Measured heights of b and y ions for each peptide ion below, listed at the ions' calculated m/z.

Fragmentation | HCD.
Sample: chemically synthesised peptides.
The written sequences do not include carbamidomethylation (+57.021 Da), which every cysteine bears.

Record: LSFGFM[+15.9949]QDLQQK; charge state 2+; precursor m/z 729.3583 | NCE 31
x=147.113 y=350 y(1)+
x=201.123 y=440 b(2)+
x=275.171 y=440 y(2)+
x=348.192 y=20 b(3)+
x=403.230 y=360 y(3)+
x=405.213 y=130 b(4)+
x=453.721 y=250 y(7)++
x=516.314 y=420 y(4)+
x=527.255 y=300 y(8)++
x=552.282 y=50 b(5)+
x=555.766 y=210 y(9)++
x=629.300 y=999 y(10)++
x=631.341 y=390 y(5)+
x=672.816 y=170 y(11)++
x=699.317 y=30 b(6)+
x=759.400 y=509 y(6)+
x=827.376 y=30 b(7)+
x=906.435 y=649 y(7)+
x=942.403 y=70 b(8)+
x=1053.503 y=280 y(8)+
x=1055.487 y=30 b(9)+
x=1110.525 y=769 y(9)+
x=1183.545 y=20 b(10)+
x=1257.593 y=180 y(10)+
x=1344.625 y=90 y(11)+

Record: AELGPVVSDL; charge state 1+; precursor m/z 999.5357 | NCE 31
x=201.087 y=221 b(2)+
x=247.129 y=158 y(2)+
x=314.171 y=158 b(3)+
x=334.161 y=84 y(3)+
x=371.193 y=273 b(4)+
x=433.229 y=294 y(4)+
x=468.245 y=53 b(5)+
x=567.314 y=999 b(6)+
x=629.350 y=747 y(6)+
x=666.382 y=442 b(7)+
x=686.372 y=368 y(7)+
x=753.414 y=95 b(8)+
x=799.456 y=179 y(8)+

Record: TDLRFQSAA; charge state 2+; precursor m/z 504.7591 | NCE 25
x=161.092 y=547 y(2)+
x=217.082 y=484 b(2)+
x=248.124 y=294 y(3)+
x=330.166 y=42 b(3)+
x=376.183 y=32 y(4)+
x=381.201 y=252 b(6)++
x=424.717 y=967 b(7)++
x=460.235 y=515 b(8)++
x=486.267 y=200 b(4)+
x=523.251 y=42 y(5)+
x=633.336 y=189 b(5)+
x=679.352 y=210 y(6)+
x=761.394 y=925 b(6)+
x=792.436 y=505 y(7)+
x=848.426 y=999 b(7)+
x=907.463 y=105 y(8)+
x=919.463 y=315 b(8)+